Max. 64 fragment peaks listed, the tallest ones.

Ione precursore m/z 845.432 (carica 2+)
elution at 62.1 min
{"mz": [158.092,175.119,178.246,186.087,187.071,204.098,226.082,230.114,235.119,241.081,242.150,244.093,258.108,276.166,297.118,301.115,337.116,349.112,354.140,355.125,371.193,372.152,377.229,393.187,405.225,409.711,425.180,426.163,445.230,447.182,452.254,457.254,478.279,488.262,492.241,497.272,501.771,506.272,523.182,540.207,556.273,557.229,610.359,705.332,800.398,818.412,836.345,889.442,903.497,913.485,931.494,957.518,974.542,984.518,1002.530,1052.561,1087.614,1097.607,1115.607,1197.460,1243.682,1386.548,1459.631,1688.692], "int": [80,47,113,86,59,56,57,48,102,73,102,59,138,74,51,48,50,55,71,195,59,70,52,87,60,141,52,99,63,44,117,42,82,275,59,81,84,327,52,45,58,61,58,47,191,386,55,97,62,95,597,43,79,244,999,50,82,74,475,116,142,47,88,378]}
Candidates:
1. IGPHTPSQLAIQENAN 0.99
Chemical formula: C72H116N22O25; Intensity explained: 71%; Bonds covered: 8 of 15; Order taken from the database: I1-H4, P6-Q8, E13-N14, A15-N16
Explained peaks: y2-H2O (186.09); y2-NH3 (187.07); y2 (204.10); int EN-H2O (226.08); int QE-CO (230.11); int PH (235.12); int QL (242.15); int EN (244.09); int QE (258.11); y3-NH3 (301.12); int QEN-H2O (354.14); int IQE (371.19); int QEN (372.15); a4 (377.23); int GPHT (393.19); b4 (405.23); b8²⁺ (409.71); y4 (447.18); b9-H2O²⁺ (457.25); a5 (478.28); b5-H2O (488.26); int PSQLA (497.27); b10²⁺ (501.77); b5 (506.27); y5-H2O (557.23); int PSQLAI (610.36); b8-H2O (800.40); b8 (818.41); a9 (903.50); b9-H2O (913.49); b9 (931.49); a10 (974.54); b10-H2O (984.52); b10 (1002.53); b11-H2O (1097.61); b11 (1115.61); b12 (1243.68)

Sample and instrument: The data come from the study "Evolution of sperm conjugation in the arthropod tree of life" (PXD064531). The sample: organism: Cuerna striata; material: spermatostyles (pooled from several males); extract: SDS-PAGE gel slice, in-gel tryptic digest; fraction: gel slice 3. The enzyme used for digestion was trypsin. The instrument was Orbitrap Fusion Lumos.